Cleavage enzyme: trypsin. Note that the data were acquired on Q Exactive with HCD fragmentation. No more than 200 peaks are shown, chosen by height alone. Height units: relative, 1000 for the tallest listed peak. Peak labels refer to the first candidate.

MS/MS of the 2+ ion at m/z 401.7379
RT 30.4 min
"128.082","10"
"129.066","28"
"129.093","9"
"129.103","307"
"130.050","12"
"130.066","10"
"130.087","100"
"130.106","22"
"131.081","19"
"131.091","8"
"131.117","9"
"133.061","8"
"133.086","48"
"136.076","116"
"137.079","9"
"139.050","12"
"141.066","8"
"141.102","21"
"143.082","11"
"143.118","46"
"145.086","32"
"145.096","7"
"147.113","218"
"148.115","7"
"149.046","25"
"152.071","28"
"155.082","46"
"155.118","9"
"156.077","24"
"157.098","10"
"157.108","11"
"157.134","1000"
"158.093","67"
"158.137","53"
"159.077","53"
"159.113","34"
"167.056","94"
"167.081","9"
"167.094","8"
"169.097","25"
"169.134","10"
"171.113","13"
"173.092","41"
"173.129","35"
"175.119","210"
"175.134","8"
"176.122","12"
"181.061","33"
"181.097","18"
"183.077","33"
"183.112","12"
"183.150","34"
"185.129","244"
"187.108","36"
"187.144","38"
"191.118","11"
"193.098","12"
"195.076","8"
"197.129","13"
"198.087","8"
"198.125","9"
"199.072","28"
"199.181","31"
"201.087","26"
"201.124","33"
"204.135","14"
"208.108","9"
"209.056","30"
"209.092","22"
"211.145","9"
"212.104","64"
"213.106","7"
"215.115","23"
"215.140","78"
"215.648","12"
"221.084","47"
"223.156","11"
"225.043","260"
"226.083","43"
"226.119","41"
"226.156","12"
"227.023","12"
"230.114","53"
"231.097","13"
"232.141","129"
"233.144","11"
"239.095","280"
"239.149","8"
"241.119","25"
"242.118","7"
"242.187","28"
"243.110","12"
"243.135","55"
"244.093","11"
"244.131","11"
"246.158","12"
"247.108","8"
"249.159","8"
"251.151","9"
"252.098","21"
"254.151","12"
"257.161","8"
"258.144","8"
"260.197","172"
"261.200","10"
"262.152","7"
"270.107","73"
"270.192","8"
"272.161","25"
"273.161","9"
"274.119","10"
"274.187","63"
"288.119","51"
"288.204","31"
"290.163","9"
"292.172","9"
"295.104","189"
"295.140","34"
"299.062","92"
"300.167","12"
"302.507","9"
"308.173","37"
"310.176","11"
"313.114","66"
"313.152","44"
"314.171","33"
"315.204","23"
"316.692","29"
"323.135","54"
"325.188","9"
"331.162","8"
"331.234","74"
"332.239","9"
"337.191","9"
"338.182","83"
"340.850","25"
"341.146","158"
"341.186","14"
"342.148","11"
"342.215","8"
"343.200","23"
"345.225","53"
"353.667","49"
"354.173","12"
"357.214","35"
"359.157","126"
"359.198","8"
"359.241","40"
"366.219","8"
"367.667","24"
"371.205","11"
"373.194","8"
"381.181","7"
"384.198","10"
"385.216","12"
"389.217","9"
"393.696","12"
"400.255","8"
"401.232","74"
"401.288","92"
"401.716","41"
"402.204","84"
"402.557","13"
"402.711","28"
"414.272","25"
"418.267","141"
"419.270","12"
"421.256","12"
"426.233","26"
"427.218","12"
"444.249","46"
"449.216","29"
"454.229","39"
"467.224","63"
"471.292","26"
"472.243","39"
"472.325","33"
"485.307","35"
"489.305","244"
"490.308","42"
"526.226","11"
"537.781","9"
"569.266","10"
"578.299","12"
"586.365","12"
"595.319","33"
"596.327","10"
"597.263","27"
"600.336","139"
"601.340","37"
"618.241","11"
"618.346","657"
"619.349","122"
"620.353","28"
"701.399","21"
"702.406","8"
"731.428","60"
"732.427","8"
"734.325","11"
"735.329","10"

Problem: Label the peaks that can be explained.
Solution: 129.103 is y1-18; 130.087 is y1-17; 131.081 is internal-AS-28; 131.091 is y1-17 M+1; 141.066 is internal-AS-18; 147.113 is y1; 148.115 is y1 M+1; 157.134 is a2; 158.137 is a2 M+1; 159.077 is internal-AS; 173.092 is internal-Q[+0.9840]A-28; 185.129 is b2; 201.087 is internal-Q[+0.9840]A; 201.124 is y4-17^2; 212.104 is internal-ASA-18; 213.106 is internal-ASA-18 M+1; 215.140 is internal-LQ[+0.9840]-28; 230.114 is internal-ASA; 242.187 is y2-18; 243.135 is internal-LQ[+0.9840]; 254.151 is internal-SAL-18; 260.197 is y2; 261.200 is y2 M+1; 270.107 is internal-Q[+0.9840]AS-18; 272.161 is internal-SAL; 273.161 is internal-SAL M+1; 288.119 is internal-Q[+0.9840]AS; 314.171 is b3; 331.234 is y3; 332.239 is y3 M+1; 343.200 is internal-ASAL; 357.214 is y7-18^2; 359.157 is internal-Q[+0.9840]ASA; 366.219 is y7^2; 400.255 is y4-18; 418.267 is y4; 419.270 is y4 M+1; 444.249 is a5; 454.229 is b5-18; 471.292 is y5-18; 472.243 is b5; 489.305 is y5; 490.308 is y5 M+1; 600.336 is y6-18; 601.340 is y6-18 M+1; 618.346 is y6; 619.349 is y6 M+1; 620.353 is y6 M+2; 731.428 is y7; 732.427 is y7 M+1

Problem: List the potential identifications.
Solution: ALQ[+0.9840]ASALK (confident)

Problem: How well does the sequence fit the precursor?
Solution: The calculated m/z is 401.7371, so the error is +2.0 ppm.